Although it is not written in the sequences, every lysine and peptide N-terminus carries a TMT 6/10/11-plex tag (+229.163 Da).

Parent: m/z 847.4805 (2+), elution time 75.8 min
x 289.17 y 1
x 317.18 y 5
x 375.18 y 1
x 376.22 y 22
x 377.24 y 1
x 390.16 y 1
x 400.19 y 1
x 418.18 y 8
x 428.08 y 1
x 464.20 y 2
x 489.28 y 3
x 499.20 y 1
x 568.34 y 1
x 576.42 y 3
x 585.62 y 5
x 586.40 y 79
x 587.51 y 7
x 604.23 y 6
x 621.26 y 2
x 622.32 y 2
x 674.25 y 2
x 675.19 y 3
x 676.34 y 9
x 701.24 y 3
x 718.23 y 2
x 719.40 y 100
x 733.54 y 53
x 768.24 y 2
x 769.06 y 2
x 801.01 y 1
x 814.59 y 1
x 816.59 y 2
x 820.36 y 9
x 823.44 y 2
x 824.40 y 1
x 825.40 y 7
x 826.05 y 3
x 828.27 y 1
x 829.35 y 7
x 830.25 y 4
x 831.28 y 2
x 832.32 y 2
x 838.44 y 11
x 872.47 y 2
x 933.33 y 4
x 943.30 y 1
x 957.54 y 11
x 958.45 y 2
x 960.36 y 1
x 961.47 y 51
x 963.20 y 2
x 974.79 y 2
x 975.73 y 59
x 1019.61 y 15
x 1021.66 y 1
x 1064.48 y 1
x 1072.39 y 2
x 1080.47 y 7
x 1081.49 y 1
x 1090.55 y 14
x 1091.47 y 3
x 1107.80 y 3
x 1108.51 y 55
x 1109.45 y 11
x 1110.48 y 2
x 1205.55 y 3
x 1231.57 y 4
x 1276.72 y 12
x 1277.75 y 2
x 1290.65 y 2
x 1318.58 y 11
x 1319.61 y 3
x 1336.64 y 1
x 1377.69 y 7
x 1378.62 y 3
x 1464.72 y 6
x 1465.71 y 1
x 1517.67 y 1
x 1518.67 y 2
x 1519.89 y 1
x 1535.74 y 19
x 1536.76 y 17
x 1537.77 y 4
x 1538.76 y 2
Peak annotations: 719.40 b4 | 586.40 y3 | 975.73 y6 | 1108.51 b7 | 733.54 y4 | 961.47 b6 | 376.22 y1 | 1090.55 y7 or b7-H2O | 1276.72 y8 | 838.44 precursor-H2O++ | 1109.45 b7 isotope | 1318.58 b9 | 957.54 y6-H2O | 820.36 a5 | 418.18 b2 | 587.51 y3 isotope | 1377.69 y9 | 1080.47 a7 | 604.23 b3 | 317.18 b1 | 489.28 y2 | 701.24 b4-H2O | 1205.55 b8 | 576.42 a3 | 1319.61 b9 isotope | 1378.62 y9 isotope | 958.45 y6-H2O isotope | 1277.75 y8 isotope | 377.24 y1 isotope
Best candidate: STWDEIFPLK (prob. 0.99)
Modifications: only the fixed ones
Molecular formula: C75[13C]8H126N14[15N]2O21
Bonds covered: 8 of 9
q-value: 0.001
Protein's organism: Homo sapiens
Measured neutral mass: 1692.946 Da
Order taken from the database: E5-I6

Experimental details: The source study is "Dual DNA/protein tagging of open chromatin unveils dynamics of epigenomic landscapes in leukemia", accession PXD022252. In terms of species, the sample is from Homo sapiens. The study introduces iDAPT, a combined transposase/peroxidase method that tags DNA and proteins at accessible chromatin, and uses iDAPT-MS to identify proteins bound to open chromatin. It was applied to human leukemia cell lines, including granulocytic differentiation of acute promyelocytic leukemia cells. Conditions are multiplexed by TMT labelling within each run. Conditions of this sample: material: nuclear lysate; extract: streptavidin enrichment of biotin-tagged chromatin proteins. Proteins were proteolysed with trypsin. Instrument and fragmentation method: LTQ Orbitrap, CID. MS2 resolution: low (0.5 m/z tolerance).